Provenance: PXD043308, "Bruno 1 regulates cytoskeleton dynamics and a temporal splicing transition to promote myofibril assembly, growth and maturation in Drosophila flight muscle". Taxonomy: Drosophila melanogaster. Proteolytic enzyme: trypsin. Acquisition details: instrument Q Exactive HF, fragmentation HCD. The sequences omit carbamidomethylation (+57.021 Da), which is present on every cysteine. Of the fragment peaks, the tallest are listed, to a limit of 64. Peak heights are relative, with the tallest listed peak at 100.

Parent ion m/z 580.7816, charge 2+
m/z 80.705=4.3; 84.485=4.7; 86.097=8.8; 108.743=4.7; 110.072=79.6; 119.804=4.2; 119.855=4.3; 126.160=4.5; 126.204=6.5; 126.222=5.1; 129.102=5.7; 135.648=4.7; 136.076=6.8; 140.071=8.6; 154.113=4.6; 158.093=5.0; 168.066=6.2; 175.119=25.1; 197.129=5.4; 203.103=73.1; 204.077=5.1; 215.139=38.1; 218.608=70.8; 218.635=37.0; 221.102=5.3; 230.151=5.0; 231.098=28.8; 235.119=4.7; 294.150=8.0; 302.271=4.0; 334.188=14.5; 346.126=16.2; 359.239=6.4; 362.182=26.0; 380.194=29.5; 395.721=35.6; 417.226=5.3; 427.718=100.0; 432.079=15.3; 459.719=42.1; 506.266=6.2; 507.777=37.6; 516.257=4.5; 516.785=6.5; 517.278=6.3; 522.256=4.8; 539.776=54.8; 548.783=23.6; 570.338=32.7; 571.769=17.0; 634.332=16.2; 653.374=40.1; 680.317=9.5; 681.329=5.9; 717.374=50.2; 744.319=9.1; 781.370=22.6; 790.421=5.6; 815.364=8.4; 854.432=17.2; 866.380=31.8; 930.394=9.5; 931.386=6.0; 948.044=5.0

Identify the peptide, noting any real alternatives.
EIHM(ox)QM(ox)ALR
Estimated probability: 99%

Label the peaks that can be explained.
y7-CH4SO^2+ (427.718) | imm H (110.072) | y6-CH4SO (717.374) | y7^2+ (459.719) | a2 (215.139) | y5-CH4SO (570.338) | b3 (380.194) | b3-H2O (362.182) | y1 (175.119) | precursor-CH4SO^2+ (548.783) | y6 (781.370) | y7-CH4SO (854.432) | precursor-H2O^2+ (571.769) | y5 (634.332) | imm L/I (86.097) | y3 (359.239) | y4 (506.266) | y1-NH3 (158.093) | y8^2+ (516.257)

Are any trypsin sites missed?
None.

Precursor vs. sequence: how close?
The calculated m/z is 580.7812, so the error is +0.7 ppm.

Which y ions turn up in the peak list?
y1, y3, y4, y5, y6, y7 and y8.